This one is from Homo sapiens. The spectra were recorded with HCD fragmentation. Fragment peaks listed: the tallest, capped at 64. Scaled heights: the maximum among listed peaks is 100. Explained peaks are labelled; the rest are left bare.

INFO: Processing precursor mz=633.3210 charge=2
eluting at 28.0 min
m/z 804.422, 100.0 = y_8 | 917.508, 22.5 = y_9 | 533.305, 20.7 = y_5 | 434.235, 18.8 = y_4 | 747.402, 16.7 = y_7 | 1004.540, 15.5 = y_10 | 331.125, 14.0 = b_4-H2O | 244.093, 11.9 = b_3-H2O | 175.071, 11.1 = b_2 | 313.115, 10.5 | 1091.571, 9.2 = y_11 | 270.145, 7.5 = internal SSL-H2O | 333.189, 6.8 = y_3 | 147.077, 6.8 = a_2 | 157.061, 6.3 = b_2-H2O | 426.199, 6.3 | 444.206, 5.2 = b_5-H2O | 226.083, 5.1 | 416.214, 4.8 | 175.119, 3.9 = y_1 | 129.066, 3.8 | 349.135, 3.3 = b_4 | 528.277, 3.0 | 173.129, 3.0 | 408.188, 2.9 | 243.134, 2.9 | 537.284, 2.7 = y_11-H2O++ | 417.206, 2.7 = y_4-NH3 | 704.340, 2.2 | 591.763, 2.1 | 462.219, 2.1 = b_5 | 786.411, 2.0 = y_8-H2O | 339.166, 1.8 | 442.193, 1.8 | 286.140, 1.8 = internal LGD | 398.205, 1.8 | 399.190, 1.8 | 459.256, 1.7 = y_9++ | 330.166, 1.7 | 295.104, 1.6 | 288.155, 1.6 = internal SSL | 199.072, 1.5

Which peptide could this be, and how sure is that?
  SSSSLGDVVTGTR [very high]

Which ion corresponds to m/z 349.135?
Ion: b_4. m/z: 349.135. Corresponds to the first 4 residues (SSSS), charge 1+.

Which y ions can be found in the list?
y1, y3, y4, y5, y7, y8, y9, y10 and y11.